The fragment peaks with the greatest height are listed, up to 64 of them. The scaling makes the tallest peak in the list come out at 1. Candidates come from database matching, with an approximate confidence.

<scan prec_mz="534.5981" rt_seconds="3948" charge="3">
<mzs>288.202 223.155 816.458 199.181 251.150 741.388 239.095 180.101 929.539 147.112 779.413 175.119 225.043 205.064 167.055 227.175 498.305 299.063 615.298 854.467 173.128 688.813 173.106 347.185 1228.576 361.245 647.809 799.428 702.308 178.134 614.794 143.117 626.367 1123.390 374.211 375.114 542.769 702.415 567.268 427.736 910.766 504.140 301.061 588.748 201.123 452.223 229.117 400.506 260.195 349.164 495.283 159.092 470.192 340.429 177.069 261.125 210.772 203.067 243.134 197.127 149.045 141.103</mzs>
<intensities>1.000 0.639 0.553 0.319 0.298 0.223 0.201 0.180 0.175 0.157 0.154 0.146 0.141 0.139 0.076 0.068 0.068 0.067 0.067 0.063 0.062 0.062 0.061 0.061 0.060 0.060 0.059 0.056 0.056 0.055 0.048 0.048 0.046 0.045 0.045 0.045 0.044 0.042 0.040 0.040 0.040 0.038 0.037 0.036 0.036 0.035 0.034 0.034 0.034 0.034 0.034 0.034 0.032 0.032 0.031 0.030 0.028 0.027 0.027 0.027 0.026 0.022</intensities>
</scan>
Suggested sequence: ILM[+15.9949]GSDDIDQHTLK - very high
Modified residues: oxidation on M3
Theoretical neutral mass: 1600.7767 Da
Share of listed intensity explained: 21%
Bond coverage: 10 of 13
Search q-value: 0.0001
Protein match: Amidase (B9G79_05750, A0A1Z3N6M9)
Residues: 243-256
Protein's organism: Bdellovibrio bacteriovorus
Observed mass: 1600.772 Da
Stretches of unproven order: G4-S5
Peaks accounted for:
| m/z | ion |
|---|---|
| 147.11 | y(1) |
| 199.18 | a(2) |
| 227.18 | b(2) |
| 260.20 | y(2) |
| 361.25 | y(3) |
| 374.21 | b(3) |
| 427.74 | y(7)^2 |
| 498.31 | y(4) |
| 542.77 | y(9)^2 |
| 614.79 | y(11)^2 |
| 615.30 | y(11)^2 M+1 |
| 626.37 | y(5) |
| 741.39 | y(6) |
| 854.47 | y(7) |
| 1228.58 | y(11) |
Probably mixed in: HINSLVDIR, charge 2, m/z 533.80; its peaks: y(1) 175.12, b(2) 251.15, y(2) 288.20, b(4) 452.22, y(6) 702.42, y(7) 816.46, y(8) 929.54

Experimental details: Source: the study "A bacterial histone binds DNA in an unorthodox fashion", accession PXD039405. Proteins were subjected to digestion with trypsin. Fragmented by HCD.